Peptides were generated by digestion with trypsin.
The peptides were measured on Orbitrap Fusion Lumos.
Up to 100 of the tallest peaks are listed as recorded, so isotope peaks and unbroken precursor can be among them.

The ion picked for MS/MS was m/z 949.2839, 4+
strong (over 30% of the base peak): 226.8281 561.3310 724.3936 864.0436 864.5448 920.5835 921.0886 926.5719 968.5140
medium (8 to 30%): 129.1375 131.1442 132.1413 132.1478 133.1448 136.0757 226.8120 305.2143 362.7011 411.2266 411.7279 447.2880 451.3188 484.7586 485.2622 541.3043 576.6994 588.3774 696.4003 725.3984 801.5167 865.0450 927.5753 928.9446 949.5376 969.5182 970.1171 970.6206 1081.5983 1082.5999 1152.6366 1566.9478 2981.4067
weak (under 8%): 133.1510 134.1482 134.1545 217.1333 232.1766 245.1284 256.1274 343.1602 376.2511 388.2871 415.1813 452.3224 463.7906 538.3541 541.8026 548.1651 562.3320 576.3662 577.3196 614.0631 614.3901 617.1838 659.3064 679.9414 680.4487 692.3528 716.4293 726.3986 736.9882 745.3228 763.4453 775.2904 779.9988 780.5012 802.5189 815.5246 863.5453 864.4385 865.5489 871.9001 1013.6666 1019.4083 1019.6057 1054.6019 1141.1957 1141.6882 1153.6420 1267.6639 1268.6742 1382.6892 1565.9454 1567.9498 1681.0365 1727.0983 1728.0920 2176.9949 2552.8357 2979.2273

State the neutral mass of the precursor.
M = (m/z − 1.00728) × 4 = 3793.106 Da.

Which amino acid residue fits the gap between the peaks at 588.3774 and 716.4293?
Measured gap 128.0519 versus residue mass 128.0586: a match to glutamine (Q).

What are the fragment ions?
451.3188 [y1+ +K(tmtpro)], 588.3774 [y2+ +H], 716.4293 [y3+ +Q], 926.5719 [y5+ +PL], 463.7906 [y5++], 679.9414 [y6++ +K(tmtpro)], 779.9988 [y8++ +SL], 815.5246 [y9++ +A], 864.0436 [y10++ +P], 576.3662 [y10+++], 920.5835 [y11++ +L], 614.0631 [y11+++], 970.1171 [y12++ +V], 1141.1957 [y15++ +DNL], 376.2511 [b1+ +(tmtpro)-A], 447.2880 [b2+ +A], 561.3310 [b3+ +N], 724.3936 [b4+ +Y], 968.5140 [b6+ +PF], 1081.5983 [b7+ +I], 1152.6366 [b8+ +A], 1267.6639 [b9+ +D], 1382.6892 [b10+ +D], 696.4003 [a4+], 217.1333 [internal-PF-CO], 245.1284 [internal-PF], 256.1274 [internal-PAS], 343.1602 [internal-DNL], 415.1813 [internal-IADD], 659.3064 [internal-PFIADD], 801.5167 [internal-PASLK(tmtpro)], 136.0757 [imm. Y], 305.2143 [tag ion], 129.1375 [reporter ion], 131.1442 [reporter ion], 132.1413 [reporter ion], 132.1478 [reporter ion], 133.1448 [reporter ion], 133.1510 [reporter ion], 134.1482 [reporter ion], 134.1545 [reporter ion], 452.3224 [y1+ isotope], 562.3320 [b3+ isotope], 576.6994 [y10+++ isotope], 680.4487 [y6++ isotope], 725.3984 [b4+ isotope], 726.3986 [b4+ 2nd isotope], 780.5012 [y8++ isotope], 802.5189 [internal-PASLK(tmtpro) isotope], 864.5448 [y10++ isotope], 865.0450 [y10++ 2nd isotope], 865.5489 [y10++ 3rd isotope], 921.0886 [y11++ isotope], 927.5753 [y5+ isotope], 969.5182 [b6+ isotope], 970.6206 [y12++ isotope], 1082.5999 [b7+ isotope], 1141.6882 [y15++ isotope], 1153.6420 [b8+ isotope], 1268.6742 [b9+ isotope]

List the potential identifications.
(tmtpro)-AANYPFIADDMDNLVLPASLK(tmtpro)PLQHK(tmtpro) [very strong, 99%]

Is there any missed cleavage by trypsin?
There are none.

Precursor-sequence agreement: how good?
The computed m/z is 949.2837; the error is therefore +0.2 ppm.

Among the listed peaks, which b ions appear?
b1, b2, b3, b4, b6, b7, b8, b9 and b10.